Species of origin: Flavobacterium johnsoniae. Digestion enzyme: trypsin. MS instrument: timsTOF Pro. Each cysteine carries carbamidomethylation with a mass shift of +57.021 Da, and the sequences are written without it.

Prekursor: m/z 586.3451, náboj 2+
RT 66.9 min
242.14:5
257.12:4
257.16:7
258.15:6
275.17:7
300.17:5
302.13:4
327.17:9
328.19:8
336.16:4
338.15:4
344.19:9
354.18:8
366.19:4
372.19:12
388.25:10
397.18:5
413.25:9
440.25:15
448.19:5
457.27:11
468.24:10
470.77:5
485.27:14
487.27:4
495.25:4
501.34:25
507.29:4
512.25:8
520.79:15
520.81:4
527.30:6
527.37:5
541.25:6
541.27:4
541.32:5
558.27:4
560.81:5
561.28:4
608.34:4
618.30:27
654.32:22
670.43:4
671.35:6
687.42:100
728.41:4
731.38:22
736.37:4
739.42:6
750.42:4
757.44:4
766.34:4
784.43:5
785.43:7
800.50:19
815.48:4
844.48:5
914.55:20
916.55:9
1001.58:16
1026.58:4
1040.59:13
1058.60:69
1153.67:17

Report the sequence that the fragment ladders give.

The precursor ion at m/z 586.3451 carries charge 2+, so its neutral mass is 1170.676 Da.

y ions in order from the C-terminus, measured from water plus a proton (19.018):
y2 275.17: +256.15 = possibly K + Q
y3 388.25: +113.08 = L/I
y4 501.34: +113.09 = L/I
y5 687.42: +186.08 = W
y6 800.50: +113.08 = L/I
y7 914.55: +114.05 = N
y8 1001.58: +87.03 = S
y9 1058.60: +57.02 = G
Delta (MH+ - last y): 113.08 = L/I

From a start of one proton (1.007), the b ions read from the N-terminal end:
b(n) 258.15: +257.14 = possibly E + K, or R + T
b(n) 372.19: +114.04 = N
b(n) 485.27: +113.08 = L/I
b(n) 671.35: +186.08 = W
b(n) 784.43: +113.08 = L/I
The last b ion falls 369.24 short of MH+ minus water, which corresponds to residues not identified by this step

These singly charged ions give only part of the sequence: LGSNLWLL{256.15}. Leu and Ile weigh the same, so both are written L.

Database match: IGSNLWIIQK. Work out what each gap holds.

The gap of 256.15 is QK, calculated 256.154.
The whole peptide comes to 1170.676 Da, against 1170.676 measured.

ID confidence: 0.99
Identified fragments: y2+ at 275.17, y3+ at 388.25, y4+ at 501.34, y5+ at 687.42, y6+ at 800.50, y7+ at 914.55, y8+ at 1001.58, y9+ at 1058.60, b3+ at 258.15, b4+ at 372.19, b5+ at 485.27, b6+ at 671.35, b7+ at 784.43, y2-H2O+ at 257.16, y9-H2O+ at 1040.59, y9-H2O++ at 520.79, b4-H2O+ at 354.18, b5-NH3+ at 468.24, b6-NH3+ at 654.32, a4+ at 344.19, a5+ at 457.27, internal LWI at 413.25, internal NLWI at 527.30, internal WIIQ at 541.32